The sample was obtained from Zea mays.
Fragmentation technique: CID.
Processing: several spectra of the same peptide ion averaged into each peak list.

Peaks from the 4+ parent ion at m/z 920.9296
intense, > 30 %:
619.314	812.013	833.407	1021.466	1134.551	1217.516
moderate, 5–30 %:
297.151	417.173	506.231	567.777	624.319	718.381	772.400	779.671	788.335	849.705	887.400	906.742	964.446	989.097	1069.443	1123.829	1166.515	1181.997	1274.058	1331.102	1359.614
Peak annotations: 506.23 = y4, 619.31 = y5 +I, 718.38 = y6 +V, 833.41 = y7 +D, 964.45 = y8 +M, 1021.47 = y9 +G, 1134.55 = y10 +L, 567.78 = y10++, 624.32 = y11++ +I, 1069.44 = b18++, 1182.00 = b20++ +PQ, 788.34 = b20+++, 1217.52 = b21++ +A, 812.01 = b21+++, 1274.06 = b22++ +I, 849.71 = b22+++, 887.40 = b23+++ +L, 297.15 = internal-PQA, 417.17 = internal-LGMD
Candidate: AIQDC[Carbamidomethyl]GFEHPSEVQHEC[Carbamidomethyl]IPQAILGMDVIC[Carbamidomethyl]QAK
Est. probability: 0.90
Modifications: carbamidomethylation on C5, carbamidomethylation on C17 and carbamidomethylation on C29
Order taken from the database: A1-I18, P19-Q20, C29-K32